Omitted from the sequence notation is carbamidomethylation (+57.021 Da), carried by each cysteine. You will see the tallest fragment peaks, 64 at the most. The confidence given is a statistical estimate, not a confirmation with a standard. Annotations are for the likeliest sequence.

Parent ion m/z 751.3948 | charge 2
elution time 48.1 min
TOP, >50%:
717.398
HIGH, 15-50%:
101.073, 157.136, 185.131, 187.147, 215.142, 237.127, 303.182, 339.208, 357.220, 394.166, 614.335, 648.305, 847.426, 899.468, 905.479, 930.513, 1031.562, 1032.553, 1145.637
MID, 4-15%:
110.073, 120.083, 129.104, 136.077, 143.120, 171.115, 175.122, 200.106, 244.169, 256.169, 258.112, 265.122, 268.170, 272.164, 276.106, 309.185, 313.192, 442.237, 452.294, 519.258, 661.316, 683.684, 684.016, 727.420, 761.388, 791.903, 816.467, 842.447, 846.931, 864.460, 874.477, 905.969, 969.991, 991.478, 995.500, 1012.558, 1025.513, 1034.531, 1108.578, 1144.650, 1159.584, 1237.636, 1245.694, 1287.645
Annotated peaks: 101.073: Q immonium, 175.122: y1, 187.147: a2, 215.142: b2, 244.169: a3, 272.164: b3, 276.106: internal GAM(+15.99), 303.182: y2, 614.335: y5, 727.420: y6, 842.447: y7, 899.468: y8, 1012.558: y9, 1159.584: y10, 1287.645: y12
Potential peptides:
1. TIGAM(+15.99)LGDLPVDQR | probable, 90%
Mods: oxidation on M5; Elemental formula: C63H108N18O22S; Monoisotopic mass: 1500.7606 Da; Precursor mass error: +9.6 ppm; Matched intensity: 25%; Bonds covered: 10 of 13; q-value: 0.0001; Protein: Dihydropteroate synthase (folP, A0A2X0SDD4); Location: 213-226; Taxon: Brochothrix thermosphacta; Observed mass: 1500.775 Da
Another precursor seems to contribute: LAQEVQGNEHISALIESEQR (3+, m/z 751.06): 185.131: b2, 313.192: b3, 442.237: b4, 519.258: y4, 648.305: y5, 761.388: y6, 874.477: y7, 1032.553: y9, 1145.637: y10

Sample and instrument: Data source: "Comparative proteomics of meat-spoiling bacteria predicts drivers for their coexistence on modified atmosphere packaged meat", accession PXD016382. The digestion used trypsin. The measurements used Q Exactive HF-X as the mass spectrometer and HCD for fragmentation.